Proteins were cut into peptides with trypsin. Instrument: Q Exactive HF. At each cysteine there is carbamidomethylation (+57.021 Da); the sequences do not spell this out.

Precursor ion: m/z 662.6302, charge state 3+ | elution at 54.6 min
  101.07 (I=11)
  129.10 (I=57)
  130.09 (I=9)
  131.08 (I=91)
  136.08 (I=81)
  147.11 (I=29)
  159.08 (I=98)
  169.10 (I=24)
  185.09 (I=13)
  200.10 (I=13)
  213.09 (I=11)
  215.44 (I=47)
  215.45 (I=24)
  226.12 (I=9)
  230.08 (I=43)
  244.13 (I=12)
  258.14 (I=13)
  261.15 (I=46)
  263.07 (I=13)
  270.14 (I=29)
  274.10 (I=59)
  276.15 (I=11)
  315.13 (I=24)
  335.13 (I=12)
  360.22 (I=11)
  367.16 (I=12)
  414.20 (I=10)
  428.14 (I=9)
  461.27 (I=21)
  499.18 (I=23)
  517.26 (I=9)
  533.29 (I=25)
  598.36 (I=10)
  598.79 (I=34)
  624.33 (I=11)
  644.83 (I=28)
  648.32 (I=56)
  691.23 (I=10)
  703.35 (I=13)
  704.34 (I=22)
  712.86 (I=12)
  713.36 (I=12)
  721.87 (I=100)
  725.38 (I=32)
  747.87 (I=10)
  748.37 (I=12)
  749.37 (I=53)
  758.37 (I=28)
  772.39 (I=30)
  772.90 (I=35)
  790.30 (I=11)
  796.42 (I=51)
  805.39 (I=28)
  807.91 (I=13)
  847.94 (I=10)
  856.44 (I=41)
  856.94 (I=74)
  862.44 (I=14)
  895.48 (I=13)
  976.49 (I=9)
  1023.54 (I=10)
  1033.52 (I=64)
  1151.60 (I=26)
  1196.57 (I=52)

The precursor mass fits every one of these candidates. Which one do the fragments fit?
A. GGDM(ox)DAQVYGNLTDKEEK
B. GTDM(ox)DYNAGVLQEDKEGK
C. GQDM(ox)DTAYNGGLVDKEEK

Choice A (GGDM(ox)DAQVYGNLTDKEEK). b and y ions matched: 16 for A, 4 for B and 4 for C.

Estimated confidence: 0.99
Peaks accounted for: {"101.07": "imm Q", "129.10": "y1-H2O", "130.09": "y1-NH3", "136.08": "imm Y", "147.11": "y1", "230.08": "b3", "258.14": "y2-H2O", "276.15": "y2", "315.13": "int DAQ", "335.13": "int YGN", "414.20": "int DAQV", "428.14": "b5-CH4SO", "499.18": "b6-CH4SO", "517.26": "y9(2+)", "533.29": "y4", "598.79": "y10(2+)", "648.32": "y5", "691.23": "b7", "703.35": "y12-H2O(2+)", "747.87": "y13(2+)", "748.37": "y13(2+) 13C", "749.37": "y6", "790.30": "b8", "805.39": "y14(2+)", "862.44": "y7", "976.49": "y8", "1033.52": "y9", "1196.57": "y10"}